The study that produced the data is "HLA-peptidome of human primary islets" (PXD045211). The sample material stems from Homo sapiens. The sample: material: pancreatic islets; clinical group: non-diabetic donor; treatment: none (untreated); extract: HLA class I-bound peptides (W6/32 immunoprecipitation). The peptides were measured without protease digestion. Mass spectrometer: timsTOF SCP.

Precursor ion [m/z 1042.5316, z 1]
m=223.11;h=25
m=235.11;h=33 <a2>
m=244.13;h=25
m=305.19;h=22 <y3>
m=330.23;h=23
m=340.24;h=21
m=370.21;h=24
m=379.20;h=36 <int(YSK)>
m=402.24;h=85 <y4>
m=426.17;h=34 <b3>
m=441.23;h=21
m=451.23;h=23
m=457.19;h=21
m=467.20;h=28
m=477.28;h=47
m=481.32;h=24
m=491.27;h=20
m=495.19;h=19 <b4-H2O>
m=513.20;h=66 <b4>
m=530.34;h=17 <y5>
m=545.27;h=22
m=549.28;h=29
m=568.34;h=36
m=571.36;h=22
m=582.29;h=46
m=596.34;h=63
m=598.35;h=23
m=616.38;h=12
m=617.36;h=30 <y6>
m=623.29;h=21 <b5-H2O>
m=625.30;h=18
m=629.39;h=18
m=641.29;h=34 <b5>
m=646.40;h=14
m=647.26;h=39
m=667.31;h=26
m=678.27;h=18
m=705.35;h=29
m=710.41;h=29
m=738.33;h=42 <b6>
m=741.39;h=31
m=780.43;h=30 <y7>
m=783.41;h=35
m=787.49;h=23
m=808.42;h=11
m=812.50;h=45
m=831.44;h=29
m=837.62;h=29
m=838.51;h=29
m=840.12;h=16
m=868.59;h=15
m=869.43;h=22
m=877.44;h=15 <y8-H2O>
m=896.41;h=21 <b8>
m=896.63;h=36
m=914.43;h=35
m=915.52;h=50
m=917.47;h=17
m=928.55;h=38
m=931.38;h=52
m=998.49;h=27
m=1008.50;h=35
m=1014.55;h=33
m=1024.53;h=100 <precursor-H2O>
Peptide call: FDYSKPSAK [firm, 99%]
Mods: none
Protein match: Cleavage stimulation factor subunit 1 (CSTF1, Q05048)
Organism: Homo sapiens
Precursor neutral mass: 1041.524 Da
Stretches of unproven order: F1-D2, S7-A8